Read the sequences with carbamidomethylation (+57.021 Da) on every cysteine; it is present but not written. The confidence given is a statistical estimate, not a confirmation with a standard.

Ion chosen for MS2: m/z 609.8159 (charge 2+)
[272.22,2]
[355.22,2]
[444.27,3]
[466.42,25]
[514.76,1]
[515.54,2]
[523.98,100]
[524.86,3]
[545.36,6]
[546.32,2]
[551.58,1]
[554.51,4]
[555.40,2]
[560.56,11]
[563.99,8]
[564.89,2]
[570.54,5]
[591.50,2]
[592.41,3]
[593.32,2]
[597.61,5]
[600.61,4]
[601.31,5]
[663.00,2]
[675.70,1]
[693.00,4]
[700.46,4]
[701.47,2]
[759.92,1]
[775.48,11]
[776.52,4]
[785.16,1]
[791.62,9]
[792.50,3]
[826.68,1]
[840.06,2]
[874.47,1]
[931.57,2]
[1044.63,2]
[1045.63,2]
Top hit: GDDRPAYVGIR
How sure: 0.99
Elemental formula: C52H83N17O17
Calculated mass: 1217.6153 Da
Share of listed intensity explained: 54%
Cleavages seen: 1 of 10
Residues whose order the peaks leave open: G1-D2, D3-R11
Labelled peaks: y(8)++ or b(9)++ at 466.42, y(9)++ at 523.98, y(7) or b(7) at 775.48

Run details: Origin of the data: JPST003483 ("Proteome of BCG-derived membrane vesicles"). The sample material stems from Mycobacterium tuberculosis variant bovis BCG. Sample conditions: strain: BCG; material: membrane vesicles; extract: SDS-PAGE in-gel tryptic digest. Digested with trypsin. Source instrument: LTQ Orbitrap Velos Pro. Fragment masses are of low resolution, good to about 0.5 m/z.